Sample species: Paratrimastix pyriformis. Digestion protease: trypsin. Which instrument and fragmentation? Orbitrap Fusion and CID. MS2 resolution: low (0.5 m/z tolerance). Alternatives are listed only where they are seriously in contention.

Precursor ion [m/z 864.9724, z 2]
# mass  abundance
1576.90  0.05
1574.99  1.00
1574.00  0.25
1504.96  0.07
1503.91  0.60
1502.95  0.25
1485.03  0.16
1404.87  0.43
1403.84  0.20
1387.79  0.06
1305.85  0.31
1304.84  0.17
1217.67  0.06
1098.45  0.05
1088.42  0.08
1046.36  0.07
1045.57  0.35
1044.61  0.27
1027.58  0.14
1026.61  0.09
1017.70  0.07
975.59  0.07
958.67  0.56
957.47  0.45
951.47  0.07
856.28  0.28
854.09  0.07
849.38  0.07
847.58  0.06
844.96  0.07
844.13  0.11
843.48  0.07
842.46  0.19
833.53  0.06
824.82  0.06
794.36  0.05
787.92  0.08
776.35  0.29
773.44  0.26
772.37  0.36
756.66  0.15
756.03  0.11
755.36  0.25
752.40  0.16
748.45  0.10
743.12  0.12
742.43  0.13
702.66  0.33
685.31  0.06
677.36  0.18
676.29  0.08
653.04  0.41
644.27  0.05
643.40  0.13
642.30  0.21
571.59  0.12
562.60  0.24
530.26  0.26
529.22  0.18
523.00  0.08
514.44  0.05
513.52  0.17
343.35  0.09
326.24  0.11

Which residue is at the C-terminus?
Histidine, symbol H.

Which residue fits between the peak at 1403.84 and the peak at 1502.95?
The observed gap, 99.11, agrees with the residue mass of valine (V), 99.07.

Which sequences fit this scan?
[+229.1629]-LGIEISDSPYVVAH, confident

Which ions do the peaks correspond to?
326.24 y(3)
685.31 y(6)
772.37 y(7)
343.35 b(1)
513.52 b(3)
642.30 b(4)
755.36 b(5)
842.46 b(6)
957.47 b(7)
1044.61 b(8)
1304.84 b(10)
1403.84 b(11)
1502.95 b(12)
1574.00 b(13)
1026.61 b(8)-H2O
856.28 precursor-H2O²⁺
514.44 b(3) isotope
843.48 b(6) isotope

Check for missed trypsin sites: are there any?
Count: 0.